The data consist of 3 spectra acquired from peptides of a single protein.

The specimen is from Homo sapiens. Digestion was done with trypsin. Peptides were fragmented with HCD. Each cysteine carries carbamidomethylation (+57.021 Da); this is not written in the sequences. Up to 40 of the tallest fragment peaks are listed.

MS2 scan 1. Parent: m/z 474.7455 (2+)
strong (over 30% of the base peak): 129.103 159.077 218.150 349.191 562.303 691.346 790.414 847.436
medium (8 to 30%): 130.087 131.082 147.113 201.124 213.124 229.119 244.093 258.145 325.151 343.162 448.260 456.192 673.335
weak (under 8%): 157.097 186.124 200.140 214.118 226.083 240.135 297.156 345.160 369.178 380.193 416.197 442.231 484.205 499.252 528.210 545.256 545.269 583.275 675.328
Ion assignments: y1-H2O at 129.103, y1-NH3 at 130.087, a2 at 131.082, y1 at 147.113, internal-GV at 157.097, b2 at 159.077, internal-NV-CO at 186.124, y2-H2O at 200.140, y2-NH3 at 201.124, internal-NV at 214.118, y2 at 218.150, internal-EN-H2O at 226.083, internal-VE at 229.119, b3-H2O at 240.135, internal-EN at 244.093, b3 at 258.145, internal-VEN-H2O at 325.151, internal-VEN at 343.162, internal-NVM at 345.160, y3 at 349.191, b4-H2O at 369.178, internal-NVMA at 416.197, internal-VENV at 442.231, y4 at 448.260, b5-NH3 at 484.205, y5 at 562.303, b6-NH3 at 583.275, y6-H2O at 673.335, y6 at 691.346, y7 at 790.414, y8 at 847.436
Best hit: TGVENVMAK
Probability: 0.99
Other candidates: none in contention

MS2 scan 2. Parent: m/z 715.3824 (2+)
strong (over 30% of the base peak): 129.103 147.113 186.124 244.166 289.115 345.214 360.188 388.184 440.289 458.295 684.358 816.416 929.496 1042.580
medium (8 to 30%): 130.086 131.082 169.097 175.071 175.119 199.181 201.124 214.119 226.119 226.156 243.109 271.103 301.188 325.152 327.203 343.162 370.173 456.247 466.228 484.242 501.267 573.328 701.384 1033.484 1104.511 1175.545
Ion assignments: y1-H2O at 129.103, y1-NH3 at 130.086, y1 at 147.113, b2 at 175.071, internal-NV-CO at 186.124, internal-NV at 214.119, y2-H2O at 226.156, y2 at 244.166, b3-H2O at 271.103, b3 at 289.115, y3-H2O at 327.203, y3 at 345.214, a4 at 360.188, b4-H2O at 370.173, b4 at 388.184, y4-H2O at 440.289, y8-H2O^2 at 456.247, y4 at 458.295, b5-NH3 at 484.242, b5 at 501.267, y5 at 573.328, y6-NH3 at 684.358, y6 at 701.384, y7 at 816.416, y8 at 929.496, y9 at 1042.580
Best hit: SSNVLLDQN[Deamidated]LTPK
Probability: 0.98
Other candidates: none in contention

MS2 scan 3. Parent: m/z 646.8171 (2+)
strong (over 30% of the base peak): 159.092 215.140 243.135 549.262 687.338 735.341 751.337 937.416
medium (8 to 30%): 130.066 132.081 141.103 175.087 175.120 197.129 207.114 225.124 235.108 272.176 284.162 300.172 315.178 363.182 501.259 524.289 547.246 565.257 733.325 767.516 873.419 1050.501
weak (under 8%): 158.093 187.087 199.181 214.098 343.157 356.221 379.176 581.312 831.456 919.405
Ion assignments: y1-NH3 at 158.093, imm(W) at 159.092, y1 at 175.120, a2 at 215.140, b2-H2O at 225.124, b2 at 243.135, internal-LW-CO at 272.176, internal-LW at 300.172, y3-CH4SO at 315.178, b3 at 356.221, y3 at 379.176, y4-CH4SO at 501.259, b4-H2O at 524.289, y4-H2O at 547.246, y4 at 565.257, y5-CH4SO at 687.338, y5 at 751.337, y6-CH4SO at 873.419, y6 at 937.416, y7 at 1050.501
Best hit: ELLWWWGM[Oxidation]R
Probability: 0.98
Other candidates: none in contention

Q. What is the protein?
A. Interleukin-1 receptor-associated kinase-like 2 (IRAK2, O43187).

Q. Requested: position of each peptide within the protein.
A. ELLWWWGMR (59-67), SSNVLLDQNLTPK (338-350), TGVENVMAK (444-452).

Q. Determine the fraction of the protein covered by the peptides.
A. Sequence coverage: 31/625 residues, 5%.